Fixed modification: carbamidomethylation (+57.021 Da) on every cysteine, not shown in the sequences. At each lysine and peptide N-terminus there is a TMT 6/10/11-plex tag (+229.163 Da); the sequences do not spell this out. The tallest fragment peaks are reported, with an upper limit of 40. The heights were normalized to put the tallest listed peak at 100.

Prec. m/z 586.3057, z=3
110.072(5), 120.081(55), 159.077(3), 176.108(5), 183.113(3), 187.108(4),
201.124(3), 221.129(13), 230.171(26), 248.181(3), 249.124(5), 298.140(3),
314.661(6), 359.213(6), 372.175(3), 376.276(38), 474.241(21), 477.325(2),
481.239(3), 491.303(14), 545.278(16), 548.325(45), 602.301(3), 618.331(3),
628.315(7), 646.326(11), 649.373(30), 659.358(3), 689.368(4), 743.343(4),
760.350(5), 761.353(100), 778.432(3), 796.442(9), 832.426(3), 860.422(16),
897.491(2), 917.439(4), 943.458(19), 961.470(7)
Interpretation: EN(+0.98)ATN(+0.98)VTFTGDK
Confidence in the match: 99%
Other candidates: none
Formula: C70[13C]8H123N15[15N]2O28
Monoisotopic mass: 1755.8933 Da
Protein match: Transmembrane protein 87A (Tmem87a, Q8BXN9)
Location: 156-167
Residues the ladder does not order: none
Peak assignments:
120.08  immonium F
159.08  internal-TG
183.11  internal-VT-H2O
201.12  internal-VT
221.13  internal-TF-CO
230.17  tag ion
249.12  internal-TF
359.21  b1
376.28  y1
474.24  b2
491.30  y2
545.28  b3
548.33  y3
618.33  a4
628.32  b4-H2O
646.33  b4
649.37  y4
743.34  b5-H2O
761.35  b5
778.43  y5-H2O
796.44  y5
832.43  a6
860.42  b6
897.49  y6
943.46  b7-H2O
961.47  b7

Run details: The sample comes from Mus musculus. Recorded for this sample: strain: C57BL/6J; material: pancreatic islets.